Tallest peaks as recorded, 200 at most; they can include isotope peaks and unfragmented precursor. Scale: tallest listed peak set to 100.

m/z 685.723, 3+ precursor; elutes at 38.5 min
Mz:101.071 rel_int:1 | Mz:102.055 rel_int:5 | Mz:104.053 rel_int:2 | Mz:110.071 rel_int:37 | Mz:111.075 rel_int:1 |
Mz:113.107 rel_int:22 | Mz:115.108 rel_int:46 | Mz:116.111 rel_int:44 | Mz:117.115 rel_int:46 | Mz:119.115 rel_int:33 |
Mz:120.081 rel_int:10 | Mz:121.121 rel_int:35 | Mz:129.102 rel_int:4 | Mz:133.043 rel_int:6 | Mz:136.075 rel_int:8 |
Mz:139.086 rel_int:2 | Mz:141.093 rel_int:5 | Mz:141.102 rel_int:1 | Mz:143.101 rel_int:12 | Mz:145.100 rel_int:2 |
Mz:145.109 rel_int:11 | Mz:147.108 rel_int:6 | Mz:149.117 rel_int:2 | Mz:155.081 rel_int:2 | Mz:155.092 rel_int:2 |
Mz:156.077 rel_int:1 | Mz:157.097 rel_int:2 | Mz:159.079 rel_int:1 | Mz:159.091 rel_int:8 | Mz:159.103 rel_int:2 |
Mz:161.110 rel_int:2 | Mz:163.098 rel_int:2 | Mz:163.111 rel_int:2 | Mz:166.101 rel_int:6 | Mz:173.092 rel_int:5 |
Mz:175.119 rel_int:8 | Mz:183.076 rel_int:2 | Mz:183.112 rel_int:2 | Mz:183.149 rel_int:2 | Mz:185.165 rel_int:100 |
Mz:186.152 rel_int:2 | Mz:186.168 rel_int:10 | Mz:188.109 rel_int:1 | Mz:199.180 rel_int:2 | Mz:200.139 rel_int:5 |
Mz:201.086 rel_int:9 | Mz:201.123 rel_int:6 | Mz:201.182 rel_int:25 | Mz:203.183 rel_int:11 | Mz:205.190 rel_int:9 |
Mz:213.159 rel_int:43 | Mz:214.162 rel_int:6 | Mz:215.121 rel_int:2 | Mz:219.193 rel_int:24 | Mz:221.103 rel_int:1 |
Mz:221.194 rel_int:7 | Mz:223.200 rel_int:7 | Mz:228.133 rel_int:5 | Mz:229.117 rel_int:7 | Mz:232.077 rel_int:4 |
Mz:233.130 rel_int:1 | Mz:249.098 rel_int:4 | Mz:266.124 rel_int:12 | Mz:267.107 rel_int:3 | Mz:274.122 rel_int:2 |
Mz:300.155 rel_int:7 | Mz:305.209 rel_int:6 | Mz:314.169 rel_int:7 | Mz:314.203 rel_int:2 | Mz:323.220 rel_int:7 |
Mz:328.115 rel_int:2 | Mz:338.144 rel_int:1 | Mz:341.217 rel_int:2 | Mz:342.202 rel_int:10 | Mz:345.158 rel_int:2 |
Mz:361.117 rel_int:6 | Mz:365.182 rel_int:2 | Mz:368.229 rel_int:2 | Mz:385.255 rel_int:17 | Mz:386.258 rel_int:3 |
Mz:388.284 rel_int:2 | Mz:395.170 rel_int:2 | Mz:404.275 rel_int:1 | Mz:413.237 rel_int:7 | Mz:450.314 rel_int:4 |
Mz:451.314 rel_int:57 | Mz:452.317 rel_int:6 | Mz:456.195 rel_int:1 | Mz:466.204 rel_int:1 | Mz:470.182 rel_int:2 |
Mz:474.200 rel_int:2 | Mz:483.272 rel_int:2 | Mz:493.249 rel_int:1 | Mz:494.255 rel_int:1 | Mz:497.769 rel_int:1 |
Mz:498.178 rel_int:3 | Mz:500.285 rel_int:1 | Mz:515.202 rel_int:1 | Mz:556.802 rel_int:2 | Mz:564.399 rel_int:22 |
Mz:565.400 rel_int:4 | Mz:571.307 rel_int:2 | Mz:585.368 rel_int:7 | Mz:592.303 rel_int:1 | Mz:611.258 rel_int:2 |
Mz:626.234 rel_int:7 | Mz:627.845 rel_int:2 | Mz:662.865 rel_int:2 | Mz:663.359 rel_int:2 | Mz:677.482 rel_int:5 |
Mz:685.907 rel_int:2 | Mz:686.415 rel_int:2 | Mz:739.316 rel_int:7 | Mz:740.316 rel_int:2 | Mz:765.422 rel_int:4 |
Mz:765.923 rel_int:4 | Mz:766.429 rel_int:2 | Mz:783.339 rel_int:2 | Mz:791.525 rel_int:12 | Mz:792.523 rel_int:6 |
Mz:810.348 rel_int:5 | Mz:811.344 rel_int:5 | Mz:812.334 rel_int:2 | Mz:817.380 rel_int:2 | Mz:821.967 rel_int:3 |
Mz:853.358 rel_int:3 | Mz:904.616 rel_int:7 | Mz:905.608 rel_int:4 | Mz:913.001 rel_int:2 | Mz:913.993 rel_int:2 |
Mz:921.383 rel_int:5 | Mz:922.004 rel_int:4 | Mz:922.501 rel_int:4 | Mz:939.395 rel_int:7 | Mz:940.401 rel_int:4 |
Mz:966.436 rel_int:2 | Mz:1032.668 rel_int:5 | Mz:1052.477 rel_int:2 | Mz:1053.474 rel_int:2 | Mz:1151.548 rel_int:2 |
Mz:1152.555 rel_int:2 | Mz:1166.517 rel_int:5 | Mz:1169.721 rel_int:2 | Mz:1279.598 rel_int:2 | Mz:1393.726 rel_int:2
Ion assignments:
| m/z | ion |
|---|---|
| 101.07 | immonium Q |
| 102.06 | immonium E |
| 110.07 | immonium H |
| 111.08 | immonium H isotope |
| 113.11 | reporter ion |
| 115.11 | reporter ion |
| 116.11 | reporter ion |
| 117.12 | reporter ion |
| 119.12 | reporter ion |
| 121.12 | reporter ion |
| 133.04 | immonium C(cam) |
| 173.09 | internal EA-CO |
| 183.08 | internal EA-H2O |
| 185.17 | a2+ |
| 186.17 | a2+ isotope |
| 200.14 | internal IN-CO |
| 201.09 | internal EA |
| 201.12 | internal VE-CO |
| 213.16 | b2+ |
| 214.16 | b2+ isotope |
| 228.13 | internal IN |
| 229.12 | internal VE |
| 232.08 | internal C(cam)A |
| 249.10 | internal EH-H2O |
| 266.12 | internal HQ |
| 267.11 | internal EH |
| 274.12 | internal LC(cam) |
| 300.16 | internal VEA |
| 314.17 | internal EAL |
| 314.20 | a3+ |
| 338.14 | internal AEH |
| 341.22 | internal INL |
| 342.20 | b3+ |
| 345.16 | internal ALC(cam) |
| 361.12 | internal C(cam)AE |
| 413.24 | b4+ |
| 451.31 | y1+ |
| 452.32 | y1+ isotope |
| 466.20 | internal AEHQ |
| 474.20 | internal EALC(cam) |
| 493.25 | internal HQIN |
| 498.18 | internal C(cam)AEH |
| 564.40 | y2+ |
| 565.40 | y2+ isotope |
| 585.37 | y7++ |
| 677.48 | y3+ |
| 765.42 | y10++ |
| 765.92 | y10++ isotope |
| 766.43 | y10++ 2nd isotope |
| 791.53 | y4+ |
| 792.52 | y4+ isotope |
| 821.97 | y11++ |
| 904.62 | y5+ |
| 913.00 | y13-H2O++ |
| 922.00 | y13++ |
| 922.50 | y13++ isotope |
| 1032.67 | y6+ |
| 1151.55 | b10+ |
| 1152.56 | b10+ isotope |
| 1169.72 | y7+ |
Putative peptide: LVEALC(cam)AEHQINLIK(itraq8)
How sure: secure
Mods: carbamidomethylation on C6 and an iTRAQ 8-plex tag on K15; Formula: C84[13C]7H155N24[15N]O26S; Calculated monoisotopic mass: 2054.1501 Da; Explained intensity: 67%; Residues whose order the peaks leave open: L1-V2, C6-E8

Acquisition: Peptides were generated by digestion with trypsin. The mass spectrometer used for acquisition was Q Exactive.